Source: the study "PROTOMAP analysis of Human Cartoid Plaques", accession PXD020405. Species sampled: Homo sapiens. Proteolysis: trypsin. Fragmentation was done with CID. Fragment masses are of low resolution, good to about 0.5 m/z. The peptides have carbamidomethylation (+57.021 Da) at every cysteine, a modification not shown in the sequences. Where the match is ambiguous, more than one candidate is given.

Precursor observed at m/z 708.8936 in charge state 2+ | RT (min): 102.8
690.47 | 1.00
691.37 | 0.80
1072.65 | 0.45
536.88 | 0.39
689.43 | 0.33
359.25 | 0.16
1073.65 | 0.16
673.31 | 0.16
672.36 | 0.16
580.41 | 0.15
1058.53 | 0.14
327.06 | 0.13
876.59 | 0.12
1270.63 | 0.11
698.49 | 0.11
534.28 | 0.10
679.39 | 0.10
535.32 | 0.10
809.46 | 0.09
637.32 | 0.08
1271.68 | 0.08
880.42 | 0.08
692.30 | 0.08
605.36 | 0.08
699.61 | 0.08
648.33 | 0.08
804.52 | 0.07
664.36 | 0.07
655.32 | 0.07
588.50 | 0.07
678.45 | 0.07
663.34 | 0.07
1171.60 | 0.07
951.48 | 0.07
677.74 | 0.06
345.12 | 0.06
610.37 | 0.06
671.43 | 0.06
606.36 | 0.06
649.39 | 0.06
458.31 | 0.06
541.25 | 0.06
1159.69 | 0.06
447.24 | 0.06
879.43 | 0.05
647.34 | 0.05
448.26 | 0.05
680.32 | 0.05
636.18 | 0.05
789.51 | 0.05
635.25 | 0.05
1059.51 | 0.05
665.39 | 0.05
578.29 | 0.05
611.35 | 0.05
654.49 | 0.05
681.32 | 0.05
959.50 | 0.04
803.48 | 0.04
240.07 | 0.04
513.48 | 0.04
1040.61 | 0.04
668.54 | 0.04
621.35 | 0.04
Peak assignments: 1072.65: y_10; 536.88: y_10^2; 359.25: y_3; 1073.65: y_10 13C; 580.41: y_11^2; 1058.53: b_10; 327.06: b_3-18; 876.59: y_8; 1270.63: b_12; 1271.68: b_12 13C; 1171.60: b_11; 345.12: b_3; 610.37: b_6-18; 458.31: y_4; 541.25: b_5; 1159.69: y_11; 789.51: y_7; 1059.51: b_10 13C; 959.50: b_9; 240.07: b_2-18; 1040.61: b_10-18
Top hit: [+27.9949]-QTSPVSAM[+15.9949]LVLVK - high, 90%
Modified residues: formylation on the N-terminus and oxidation on M8 | Monoisotopic mass: 1415.7694 Da | Matched intensity: 33% | Bonds covered: 8 of 12 | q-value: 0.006 | Precursor neutral mass: 1415.773 Da